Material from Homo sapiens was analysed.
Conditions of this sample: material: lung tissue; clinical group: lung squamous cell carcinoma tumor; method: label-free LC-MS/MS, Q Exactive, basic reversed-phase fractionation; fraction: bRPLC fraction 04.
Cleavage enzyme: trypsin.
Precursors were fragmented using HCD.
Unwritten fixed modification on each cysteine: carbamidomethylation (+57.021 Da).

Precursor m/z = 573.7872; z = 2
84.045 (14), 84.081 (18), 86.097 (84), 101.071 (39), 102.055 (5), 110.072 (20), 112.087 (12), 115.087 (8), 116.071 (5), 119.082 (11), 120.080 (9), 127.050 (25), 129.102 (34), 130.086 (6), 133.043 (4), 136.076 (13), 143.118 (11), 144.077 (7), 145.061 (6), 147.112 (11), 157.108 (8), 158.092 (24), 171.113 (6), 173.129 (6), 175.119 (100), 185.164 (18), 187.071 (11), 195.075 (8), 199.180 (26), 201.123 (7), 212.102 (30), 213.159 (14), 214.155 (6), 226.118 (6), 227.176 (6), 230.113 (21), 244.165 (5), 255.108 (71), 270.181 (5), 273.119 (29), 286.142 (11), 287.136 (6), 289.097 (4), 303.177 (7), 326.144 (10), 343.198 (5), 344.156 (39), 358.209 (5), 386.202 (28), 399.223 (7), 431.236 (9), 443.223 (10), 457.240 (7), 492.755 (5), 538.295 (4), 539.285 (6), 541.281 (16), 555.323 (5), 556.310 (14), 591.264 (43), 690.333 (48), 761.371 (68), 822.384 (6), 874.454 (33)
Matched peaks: 175.119 (y1+ +R), 303.177 (y2+ +Q), 431.236 (y3+ +Q), 591.264 (y4+ +C), 690.333 (y5+ +V), 761.371 (y6+ +A), 874.454 (y7+ +L), 145.061 (b1+ +(carb)-T), 273.119 (b2+ +Q), 386.202 (b3+ +L), 457.240 (b4+ +A), 556.310 (b5+ +V), 157.108 (y1-H2O+), 158.092 (y1-NH3+), 255.108 (b2-H2O+), 538.295 (b5-H2O+), 539.285 (b5-NH3+), 358.209 (a3+), 143.118 (int(AV-CO)), 171.113 (int(AV)), 289.097 (int(CQ)), 84.045 (imm(Q-NH3)), 86.097 (imm(L/I)), 101.071 (imm(Q)), 112.087 (imm(R-NH3)), 133.043 (imm(C(cam)))
Suggested sequence: (carb)-TQLAVCQQR (prob. 0.99)
Modifications: carbamylation on the N-terminus
Chemical formula: C45H79N17O16S
Precursor error: -1.1 ppm
Share of listed intensity explained: 60%
Bonds covered: 8 of 8
Protein: Peptidyl-prolyl cis-trans isomerase FKBP4 (FKBP4, Q02790)
Protein's organism: Homo sapiens
Order not fixed by the main ion series: none